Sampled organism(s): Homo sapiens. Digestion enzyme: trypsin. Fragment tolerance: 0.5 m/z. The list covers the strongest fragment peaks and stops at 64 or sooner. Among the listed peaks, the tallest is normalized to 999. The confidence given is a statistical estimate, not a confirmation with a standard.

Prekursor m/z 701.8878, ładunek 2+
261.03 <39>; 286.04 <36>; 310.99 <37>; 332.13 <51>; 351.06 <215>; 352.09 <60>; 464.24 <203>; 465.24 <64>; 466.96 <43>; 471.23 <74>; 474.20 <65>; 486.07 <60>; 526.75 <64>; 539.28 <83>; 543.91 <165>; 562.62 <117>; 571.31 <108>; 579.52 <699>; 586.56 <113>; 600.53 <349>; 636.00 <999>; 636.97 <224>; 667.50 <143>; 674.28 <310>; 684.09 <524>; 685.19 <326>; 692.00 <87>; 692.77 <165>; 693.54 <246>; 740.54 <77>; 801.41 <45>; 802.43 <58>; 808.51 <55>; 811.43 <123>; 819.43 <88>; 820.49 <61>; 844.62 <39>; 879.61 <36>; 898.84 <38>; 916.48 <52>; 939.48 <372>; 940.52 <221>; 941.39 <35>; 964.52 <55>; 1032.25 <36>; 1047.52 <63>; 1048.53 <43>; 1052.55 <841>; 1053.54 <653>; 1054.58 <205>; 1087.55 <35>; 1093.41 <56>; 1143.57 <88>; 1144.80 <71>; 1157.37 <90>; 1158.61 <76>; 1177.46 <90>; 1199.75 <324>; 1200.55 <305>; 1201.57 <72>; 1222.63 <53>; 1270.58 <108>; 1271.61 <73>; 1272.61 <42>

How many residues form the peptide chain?
It has 12 residues.

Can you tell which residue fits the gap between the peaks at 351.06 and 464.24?
Observed difference: 113.18. Matching residue: leucine or isoleucine (L/I). Residue mass: 113.08.

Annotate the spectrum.
b11(2+) 636.00
b9 1052.55
b9 M+1 1053.54
b8 939.48
b10(2+) 600.53
b10 1199.75
b10 M+1 1200.55
b8 M+1 940.52
y3 351.06
y4 464.24
parent-H2O(2+) 692.77
b7 811.43
b11 1270.58
y7 819.43
b6 740.54
b4 471.23
y4 M+1 465.24
y9 1047.52
y3 M+1 352.09
y7-NH3 802.43
y7-H2O 801.41
y9 M+1 1048.53
y8(2+) 466.96

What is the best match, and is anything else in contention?
IIEDLRAQIFAN
Confidence: 0.99
Other possibilities: none